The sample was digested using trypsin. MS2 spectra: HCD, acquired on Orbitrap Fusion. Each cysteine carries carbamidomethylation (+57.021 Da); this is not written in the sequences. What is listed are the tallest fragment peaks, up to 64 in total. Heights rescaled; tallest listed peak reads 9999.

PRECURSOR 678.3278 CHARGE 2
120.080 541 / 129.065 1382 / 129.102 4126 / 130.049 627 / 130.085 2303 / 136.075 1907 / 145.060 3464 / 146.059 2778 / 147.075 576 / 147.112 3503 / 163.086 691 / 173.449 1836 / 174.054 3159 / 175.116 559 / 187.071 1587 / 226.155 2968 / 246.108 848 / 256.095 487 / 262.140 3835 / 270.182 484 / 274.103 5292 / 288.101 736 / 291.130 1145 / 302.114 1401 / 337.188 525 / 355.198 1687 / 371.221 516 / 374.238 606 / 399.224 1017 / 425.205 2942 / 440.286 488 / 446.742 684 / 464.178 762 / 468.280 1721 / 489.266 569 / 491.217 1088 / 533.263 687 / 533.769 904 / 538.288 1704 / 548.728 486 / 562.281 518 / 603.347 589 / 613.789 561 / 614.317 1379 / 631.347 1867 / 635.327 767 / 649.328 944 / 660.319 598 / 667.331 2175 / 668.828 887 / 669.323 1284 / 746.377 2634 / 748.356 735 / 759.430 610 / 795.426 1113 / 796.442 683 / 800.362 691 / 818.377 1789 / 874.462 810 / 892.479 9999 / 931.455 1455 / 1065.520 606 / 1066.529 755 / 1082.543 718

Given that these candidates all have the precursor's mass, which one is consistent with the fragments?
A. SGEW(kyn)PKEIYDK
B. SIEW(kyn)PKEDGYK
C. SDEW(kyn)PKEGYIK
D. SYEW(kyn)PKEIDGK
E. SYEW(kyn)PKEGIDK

Answer: A

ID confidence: probable
Peak labels: {"y1": 147.112, "y2": 262.140, "y3": 425.205, "y4": 538.288, "y5": 667.331, "y6": 795.426, "y7": 892.479, "y7²⁺": 446.742, "y8": 1082.543, "b2": 145.060, "b3": 274.103, "b4": 464.178, "b7": 818.377, "b8": 931.455, "y1-H2O": 129.102, "y1-NH3": 130.085, "y5-H2O": 649.328, "y7-H2O": 874.462, "y8-NH3": 1065.520, "y8-NH3²⁺": 533.263, "b3-H2O": 256.095, "b7-H2O": 800.362, "a3": 246.108, "precursor-H2O²⁺": 669.323, "int GE": 187.071, "int PK": 226.155, "int PKE-H2O": 337.188, "int PKE": 355.198, "int PKEI": 468.280, "int PKEIY": 631.347, "int PKEIYD": 746.377, "immonium Y": 136.075, "y8-NH3²⁺ iso1": 533.769, "y8-NH3 iso1": 1066.529}